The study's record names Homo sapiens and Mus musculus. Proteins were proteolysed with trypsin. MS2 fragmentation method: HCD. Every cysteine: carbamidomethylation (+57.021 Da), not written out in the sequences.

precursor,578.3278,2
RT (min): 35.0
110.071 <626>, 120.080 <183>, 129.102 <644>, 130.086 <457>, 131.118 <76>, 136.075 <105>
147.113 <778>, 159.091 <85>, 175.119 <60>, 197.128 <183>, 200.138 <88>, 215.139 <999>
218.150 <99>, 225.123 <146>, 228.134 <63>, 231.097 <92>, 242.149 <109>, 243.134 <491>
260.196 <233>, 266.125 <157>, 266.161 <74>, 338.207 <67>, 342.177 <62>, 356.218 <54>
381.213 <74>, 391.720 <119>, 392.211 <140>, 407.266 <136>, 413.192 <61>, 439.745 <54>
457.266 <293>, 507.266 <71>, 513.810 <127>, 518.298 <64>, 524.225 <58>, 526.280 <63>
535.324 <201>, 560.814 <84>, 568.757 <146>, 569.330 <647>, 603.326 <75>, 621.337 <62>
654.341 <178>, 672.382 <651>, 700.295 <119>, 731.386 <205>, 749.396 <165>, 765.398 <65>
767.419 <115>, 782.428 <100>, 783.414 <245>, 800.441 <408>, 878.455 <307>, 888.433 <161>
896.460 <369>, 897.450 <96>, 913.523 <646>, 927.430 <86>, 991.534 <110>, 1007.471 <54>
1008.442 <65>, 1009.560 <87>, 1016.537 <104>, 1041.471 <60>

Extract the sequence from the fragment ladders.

Neutral mass 1154.641 Da (precursor m/z 578.3278, 2+).

y series | from C-terminus | start H2O + H+ (19.018):
y1 147.113: +128.095 = K
y2 260.196: +113.083 = L/I
y3 407.266: +147.070 = F
y4 535.324: +128.058 = Q
y5 672.382: +137.058 = H
y6 800.441: +128.059 = Q
y7 913.523: +113.082 = L/I
Going from the last y ion to the whole peptide (MH+): 242.13 = possibly E + L/I, or K + N

The b series is read from the N-terminus and starts from a proton (1.007):
b2 243.134: +242.127 = possibly E + L/I, or K + N
b3 356.218: +113.084 = L/I
b5 621.337: +265.119 = possibly H + Q
b6 749.396: +128.059 = Q
b7 896.460: +147.064 = F
From the last b ion up to MH+ less water: 241.18 = possibly K + L/I

These steps get as far as <gap 242.127>LQHQFLK, leaving the gaps open. Any L could be I.

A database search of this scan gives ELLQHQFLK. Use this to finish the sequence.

The gap of 242.127 is EL, calculated 242.127.
Peptide mass: 1154.645 Da (calculated).

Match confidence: 0.99
Fragment matches: 147.113 = y1 +K; 260.196 = y2 +L; 407.266 = y3 +F; 535.324 = y4 +Q; 672.382 = y5 +H; 800.441 = y6 +Q; 913.523 = y7 +L; 457.266 = y7(2+); 513.810 = y8(2+) +L; 243.134 = b2 +EL; 356.218 = b3 +L; 621.337 = b5 +QH; 749.396 = b6 +Q; 896.460 = b7 +F; 129.102 = y1-H2O; 130.086 = y1-NH3; 518.298 = y4-NH3; 783.414 = y6-NH3; 392.211 = y6-NH3(2+); 225.123 = b2-H2O; 338.207 = b3-H2O; 603.326 = b5-H2O; 731.386 = b6-H2O; 878.455 = b7-H2O; 991.534 = b8-H2O; 215.139 = a2; 569.330 = precursor-H2O(2+); 242.149 = internal LQ; 266.125 = internal QH; 413.192 = internal HQF; 507.266 = internal LQHQ; 526.280 = internal HQFL; 110.071 = immonium H; 120.080 = immonium F